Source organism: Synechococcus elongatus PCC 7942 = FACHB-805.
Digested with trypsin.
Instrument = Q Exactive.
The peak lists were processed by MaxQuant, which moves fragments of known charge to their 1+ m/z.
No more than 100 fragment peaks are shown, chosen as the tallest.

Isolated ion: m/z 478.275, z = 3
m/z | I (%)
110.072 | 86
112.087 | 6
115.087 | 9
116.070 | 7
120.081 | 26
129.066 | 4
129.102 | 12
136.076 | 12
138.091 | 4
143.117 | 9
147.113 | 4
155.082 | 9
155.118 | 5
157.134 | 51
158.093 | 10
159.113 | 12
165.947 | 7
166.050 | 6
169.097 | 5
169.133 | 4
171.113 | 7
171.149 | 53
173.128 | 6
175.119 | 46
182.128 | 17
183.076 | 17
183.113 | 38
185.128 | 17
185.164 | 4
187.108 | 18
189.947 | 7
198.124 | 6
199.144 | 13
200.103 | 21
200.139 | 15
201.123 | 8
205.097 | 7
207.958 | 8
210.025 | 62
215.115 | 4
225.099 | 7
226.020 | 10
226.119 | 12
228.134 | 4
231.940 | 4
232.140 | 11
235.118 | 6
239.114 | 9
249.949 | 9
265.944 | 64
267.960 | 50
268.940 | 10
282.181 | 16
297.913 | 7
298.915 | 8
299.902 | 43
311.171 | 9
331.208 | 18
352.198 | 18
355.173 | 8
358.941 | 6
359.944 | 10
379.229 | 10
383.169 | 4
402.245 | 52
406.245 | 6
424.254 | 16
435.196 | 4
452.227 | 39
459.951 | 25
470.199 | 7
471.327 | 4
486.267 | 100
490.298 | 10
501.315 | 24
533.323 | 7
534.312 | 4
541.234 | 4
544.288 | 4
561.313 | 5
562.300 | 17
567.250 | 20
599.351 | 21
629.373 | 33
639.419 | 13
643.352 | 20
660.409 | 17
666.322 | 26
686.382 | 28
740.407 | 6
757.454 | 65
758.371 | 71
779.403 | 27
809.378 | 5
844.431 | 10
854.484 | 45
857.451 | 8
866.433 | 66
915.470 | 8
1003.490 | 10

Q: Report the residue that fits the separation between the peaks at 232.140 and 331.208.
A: A difference of 99.068 is observed; it matches valine (V), residue mass 99.068.

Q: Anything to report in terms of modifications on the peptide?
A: No modification to report.

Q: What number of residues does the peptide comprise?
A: 14 residues in total.

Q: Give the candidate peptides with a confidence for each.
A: QVTLHPQGAVAVGR - 99%

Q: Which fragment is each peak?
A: imm(H) (110.072), imm(R-NH3) (112.087), y1-NH3 (158.093), y1 (175.119), a2 (200.139), y2-NH3 (215.115), b2 (228.134), y2 (232.140), b3-H2O (311.171), y3 (331.208), int. TLH (352.198), y4 (402.245), b4-H2O (424.254), y5 (501.315), b5-H2O (561.313), b5-NH3 (562.300), y7 (629.373), y8-NH3 (740.407), b8-NH3 (844.431), y9 (854.484), b9-NH3 (915.470)

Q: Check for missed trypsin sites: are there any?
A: No.

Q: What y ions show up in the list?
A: y1, y2, y3, y4, y5, y7 and y9.

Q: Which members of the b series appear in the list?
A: b2.

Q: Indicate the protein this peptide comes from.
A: Orotate phosphoribosyltransferase (pyrE, Q31JZ7), residues 52 to 65 (other genes whose proteins hold it: 1).